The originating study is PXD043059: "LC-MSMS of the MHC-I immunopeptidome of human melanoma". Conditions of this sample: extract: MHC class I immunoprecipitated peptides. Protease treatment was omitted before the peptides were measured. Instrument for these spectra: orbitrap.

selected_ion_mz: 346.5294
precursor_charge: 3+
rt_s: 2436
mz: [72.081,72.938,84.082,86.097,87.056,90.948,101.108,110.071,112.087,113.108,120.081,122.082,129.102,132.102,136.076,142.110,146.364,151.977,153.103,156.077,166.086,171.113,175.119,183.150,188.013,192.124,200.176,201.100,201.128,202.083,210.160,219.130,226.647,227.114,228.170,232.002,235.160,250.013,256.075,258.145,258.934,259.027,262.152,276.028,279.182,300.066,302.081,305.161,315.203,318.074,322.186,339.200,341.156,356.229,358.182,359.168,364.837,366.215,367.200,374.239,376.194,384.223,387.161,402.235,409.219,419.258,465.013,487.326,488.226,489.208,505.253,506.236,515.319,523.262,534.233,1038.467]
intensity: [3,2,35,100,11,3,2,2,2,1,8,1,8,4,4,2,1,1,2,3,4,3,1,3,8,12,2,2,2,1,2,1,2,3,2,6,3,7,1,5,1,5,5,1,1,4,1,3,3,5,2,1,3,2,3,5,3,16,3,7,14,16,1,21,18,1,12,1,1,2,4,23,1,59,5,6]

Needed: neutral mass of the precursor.
Applying (m/z − 1.00728) × 3 yields 1036.566 Da.

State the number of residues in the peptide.
It has 9 residues.

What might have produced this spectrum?
KVSSINSRF (99%)

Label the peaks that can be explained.
166.086 [y1], 322.186 [y2], 409.219 [y3], 523.262 [y4], 228.170 [b2], 315.203 [b3], 402.235 [b4], 515.319 [b5], 305.161 [y2-17], 505.253 [y4-18], 506.236 [y4-17], 210.160 [b2-18], 384.223 [b4-18], 101.108 [a1], 200.176 [a2], 374.239 [a4], 487.326 [a5], 202.083 [internal-NS], 358.182 [internal-NSR], 72.081 [immonium V], 84.082 [immonium K-17], 86.097 [immonium L/I], 87.056 [immonium N], 112.087 [immonium R-17], 120.081 [immonium F]

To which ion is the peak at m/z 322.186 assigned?
Peak m/z 322.186 -> y2: the last 2 residues (RF), charge 1+.

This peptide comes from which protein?
Exosome complex component CSL4 (EXOSC1, Q9Y3B2), residues 74 to 82.

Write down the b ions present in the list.
b2, b3, b4 and b5.